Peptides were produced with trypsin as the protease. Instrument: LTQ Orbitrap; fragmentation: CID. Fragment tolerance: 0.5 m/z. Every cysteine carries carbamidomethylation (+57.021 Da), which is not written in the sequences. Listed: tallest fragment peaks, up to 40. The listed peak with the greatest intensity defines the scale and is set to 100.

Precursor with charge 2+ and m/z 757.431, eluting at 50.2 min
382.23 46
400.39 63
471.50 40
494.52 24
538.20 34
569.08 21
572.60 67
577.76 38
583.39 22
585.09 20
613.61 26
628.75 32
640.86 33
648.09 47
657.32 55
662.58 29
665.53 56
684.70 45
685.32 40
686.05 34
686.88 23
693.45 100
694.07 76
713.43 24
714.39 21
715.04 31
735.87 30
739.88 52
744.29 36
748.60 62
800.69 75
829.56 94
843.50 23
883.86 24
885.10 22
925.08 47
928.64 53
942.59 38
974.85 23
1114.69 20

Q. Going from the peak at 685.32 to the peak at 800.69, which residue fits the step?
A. The step is 115.37; aspartate (D) has residue mass 115.03 and matches it.

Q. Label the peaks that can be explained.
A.
| m/z | ion |
|---|---|
| 471.50 | y4 |
| 572.60 | y5 +T |
| 685.32 | y6 +I |
| 800.69 | y7 +D |
| 928.64 | y8 +K |
| 665.53 | y11++ +SQW |
| 829.56 | b7 |
| 942.59 | b8 +I |
| 382.23 | b4-H2O or y3-H2O |
| 400.39 | y3 or b4 |
| 1114.69 | y9 or b10 |
| 748.60 | parent-H2O++ |

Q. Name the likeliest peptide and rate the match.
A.
- ALSQWKDITAPRK, probability 99%